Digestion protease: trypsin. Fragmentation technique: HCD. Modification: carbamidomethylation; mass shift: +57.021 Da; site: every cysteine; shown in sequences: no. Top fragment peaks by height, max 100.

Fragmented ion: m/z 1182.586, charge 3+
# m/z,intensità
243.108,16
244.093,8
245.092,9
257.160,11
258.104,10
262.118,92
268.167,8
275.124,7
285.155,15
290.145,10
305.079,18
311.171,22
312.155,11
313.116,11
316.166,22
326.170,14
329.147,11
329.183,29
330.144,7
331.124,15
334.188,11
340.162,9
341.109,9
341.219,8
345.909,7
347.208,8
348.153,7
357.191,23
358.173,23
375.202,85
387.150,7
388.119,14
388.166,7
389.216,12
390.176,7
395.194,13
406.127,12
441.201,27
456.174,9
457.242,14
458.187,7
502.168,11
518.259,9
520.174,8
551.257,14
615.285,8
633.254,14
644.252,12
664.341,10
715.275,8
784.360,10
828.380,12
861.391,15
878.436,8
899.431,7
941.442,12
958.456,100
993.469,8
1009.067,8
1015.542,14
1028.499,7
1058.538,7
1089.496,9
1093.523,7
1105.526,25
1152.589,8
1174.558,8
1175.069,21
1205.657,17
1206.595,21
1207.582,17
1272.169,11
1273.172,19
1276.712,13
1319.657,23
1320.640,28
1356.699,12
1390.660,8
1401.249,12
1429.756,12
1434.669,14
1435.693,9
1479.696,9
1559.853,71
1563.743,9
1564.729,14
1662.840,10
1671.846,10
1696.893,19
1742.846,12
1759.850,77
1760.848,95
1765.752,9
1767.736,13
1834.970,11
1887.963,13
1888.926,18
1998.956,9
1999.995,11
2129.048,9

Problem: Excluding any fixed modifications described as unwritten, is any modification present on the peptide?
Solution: None to report.

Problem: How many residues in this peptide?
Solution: 32 residues.

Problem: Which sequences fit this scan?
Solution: NFLAGEEDNVISQIQKPVEDLTFPGSAQEVDR
Certainty: firm, 99%
Not ruled out: none found

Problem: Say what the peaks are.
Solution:
245.09  b_2-NH3+
262.12  b_2+
290.15  y_2+
311.17  int ISQ-H2O
326.17  int PVE
329.15  int DNV
329.18  int ISQ
347.21  a_3+
357.19  b_3-H2O+
358.17  b_3-NH3+
375.20  b_3+
387.15  int AGEE
389.22  y_3+
441.20  int PVED
457.24  int SQIQ
458.19  int EDNV
518.26  y_4+
615.29  b_6-NH3+
861.39  y_8+
941.44  y_9-NH3+
958.46  y_9+
1089.50  b_10+
1105.53  y_10+
1206.60  y_11+
1319.66  y_12+
1434.67  y_13+
1563.74  y_14+
1742.85  y_16-NH3+
1759.85  y_16+
1760.85  y_16+ isotope
1887.96  y_17+
1998.96  y_18-NH3+
2129.05  y_19+